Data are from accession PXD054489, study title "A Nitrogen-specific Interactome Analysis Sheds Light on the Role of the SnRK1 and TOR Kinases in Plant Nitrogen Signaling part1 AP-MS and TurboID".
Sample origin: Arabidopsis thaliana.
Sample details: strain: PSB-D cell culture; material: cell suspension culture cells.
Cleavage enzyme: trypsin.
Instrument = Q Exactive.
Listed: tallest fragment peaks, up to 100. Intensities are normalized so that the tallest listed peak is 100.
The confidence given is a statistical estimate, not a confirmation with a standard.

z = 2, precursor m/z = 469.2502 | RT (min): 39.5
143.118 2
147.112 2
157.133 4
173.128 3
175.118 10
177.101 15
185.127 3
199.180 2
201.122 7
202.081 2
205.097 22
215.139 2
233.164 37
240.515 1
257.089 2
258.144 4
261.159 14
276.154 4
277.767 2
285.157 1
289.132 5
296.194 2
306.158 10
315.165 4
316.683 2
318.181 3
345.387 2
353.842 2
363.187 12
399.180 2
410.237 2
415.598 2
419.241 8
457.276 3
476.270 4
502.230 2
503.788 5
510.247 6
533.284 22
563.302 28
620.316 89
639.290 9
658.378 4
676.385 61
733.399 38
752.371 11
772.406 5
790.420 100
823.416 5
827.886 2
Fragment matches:
  175.118 y1 +R
  306.158 y2 +M
  419.241 y3 +I
  533.284 y4 +N
  620.316 y5 +S
  733.399 y6 +L
  790.420 y7 +G
  205.097 b2 +FG
  318.181 b3 +L
  289.132 y2-NH3
  772.406 y7-H2O
  502.230 b5-NH3
  177.101 a2
  173.128 int LS-CO
  201.122 int LS
  202.081 int SN
  258.144 int GLS
  315.165 int LSN
Leading candidate: FGLSNIMR
Assignment confidence: high
Mods: none
Chemical formula: C41H68N12O11S
Monoisotopic mass: 936.4851 Da
Bonds covered: 7 of 7
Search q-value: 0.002
Neutral mass: 936.486 Da
Specificity: one end was not made by the enzyme
Order taken from the database: none